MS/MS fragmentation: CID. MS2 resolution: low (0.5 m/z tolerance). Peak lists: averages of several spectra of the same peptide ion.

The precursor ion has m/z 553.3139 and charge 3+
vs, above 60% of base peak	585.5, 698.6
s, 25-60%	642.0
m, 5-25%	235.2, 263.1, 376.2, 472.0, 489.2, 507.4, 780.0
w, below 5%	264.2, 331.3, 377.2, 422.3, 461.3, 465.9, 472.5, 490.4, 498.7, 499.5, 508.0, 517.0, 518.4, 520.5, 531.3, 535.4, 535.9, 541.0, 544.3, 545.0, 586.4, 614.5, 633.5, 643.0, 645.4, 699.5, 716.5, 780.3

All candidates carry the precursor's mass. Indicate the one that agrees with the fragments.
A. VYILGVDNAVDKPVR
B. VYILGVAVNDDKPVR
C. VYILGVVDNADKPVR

Answer: B
For the b and y ions, the match counts are 11 for A, 14 for B and 11 for C.

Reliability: very high
Identified fragments:
235.2: a2+
263.1: b2+
376.2: b3+
377.2: b3+ isotope
422.3: y7++
461.3: a4+
472.0: y8++
489.2: b4+
490.4: b4+ isotope
507.4: y9++
585.5: y11++
642.0: y12++
645.4: b6+
698.6: y13++
780.0: y14++